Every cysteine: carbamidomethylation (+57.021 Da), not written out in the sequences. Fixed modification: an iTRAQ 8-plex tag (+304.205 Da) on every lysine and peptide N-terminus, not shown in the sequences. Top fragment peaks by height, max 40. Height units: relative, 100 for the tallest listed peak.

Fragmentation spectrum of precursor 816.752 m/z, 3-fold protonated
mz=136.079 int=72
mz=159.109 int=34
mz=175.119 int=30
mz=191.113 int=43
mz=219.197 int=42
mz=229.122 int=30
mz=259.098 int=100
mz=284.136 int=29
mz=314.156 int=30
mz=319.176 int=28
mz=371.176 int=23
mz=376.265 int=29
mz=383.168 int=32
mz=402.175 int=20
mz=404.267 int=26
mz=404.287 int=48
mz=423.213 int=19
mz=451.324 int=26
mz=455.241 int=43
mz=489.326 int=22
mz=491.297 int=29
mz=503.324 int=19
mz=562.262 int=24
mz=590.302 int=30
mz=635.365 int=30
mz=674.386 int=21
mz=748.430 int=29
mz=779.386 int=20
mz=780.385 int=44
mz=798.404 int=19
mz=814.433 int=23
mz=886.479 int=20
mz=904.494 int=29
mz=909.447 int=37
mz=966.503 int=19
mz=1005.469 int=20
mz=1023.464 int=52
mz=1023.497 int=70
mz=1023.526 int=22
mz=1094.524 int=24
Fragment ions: 404.287 = b1; 909.447 = b6; 1023.497 = b8; 1005.469 = b8-H2O
Top hit: VSSSDEGGVAAGFAVLDSVYLT
Probability: 0.60
Measured neutral mass: 2447.234 Da

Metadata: Derived from Arachis hypogaea. Recorded for this sample: run type: fraction series; material: shell; extract: high-pH reversed-phase peptide fraction; itraq channels: mixed treatment conditions. Cleavage enzyme: trypsin. MS used: TripleTOF 5600.